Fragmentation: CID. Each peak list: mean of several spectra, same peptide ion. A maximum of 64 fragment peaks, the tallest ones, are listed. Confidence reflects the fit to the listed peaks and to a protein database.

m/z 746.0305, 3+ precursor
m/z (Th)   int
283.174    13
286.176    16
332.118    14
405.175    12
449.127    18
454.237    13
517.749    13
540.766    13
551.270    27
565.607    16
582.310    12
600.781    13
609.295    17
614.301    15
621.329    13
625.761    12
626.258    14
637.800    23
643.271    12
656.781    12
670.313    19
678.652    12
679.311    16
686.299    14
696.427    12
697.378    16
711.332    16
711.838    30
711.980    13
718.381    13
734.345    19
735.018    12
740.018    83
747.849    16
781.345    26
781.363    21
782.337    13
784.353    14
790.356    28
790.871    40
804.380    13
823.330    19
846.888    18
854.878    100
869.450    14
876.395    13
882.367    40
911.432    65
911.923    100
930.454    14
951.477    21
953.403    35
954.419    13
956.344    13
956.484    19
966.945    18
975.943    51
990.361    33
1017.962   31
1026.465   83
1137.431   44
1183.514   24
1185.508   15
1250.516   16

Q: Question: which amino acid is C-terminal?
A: It is lysine (K).

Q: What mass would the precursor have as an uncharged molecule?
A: From (m/z − 1.00728) × 3 we get 2235.070 Da.

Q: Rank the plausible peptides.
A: ALTELESAFHALATDDEFQK
Match confidence: very strong, 99%
Close rivals: none

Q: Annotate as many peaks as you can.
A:
286.176: b3
405.175: internal EFQ
551.270: y4
637.800: y11 2+
711.332: y12 2+
740.018: prec-H2O 3+
781.345: y6
781.363: y14-H2O 2+
782.337: y6 isotope
790.356: y14 2+
790.871: y14 2+ isotope
854.878: y15 2+
882.367: y7
911.432: y16 2+
911.923: y16 2+ isotope
953.403: y8
954.419: y8 isotope
966.945: y17-H2O 2+
975.943: y17 2+
1017.962: y18-NH3 2+
1026.465: y18 2+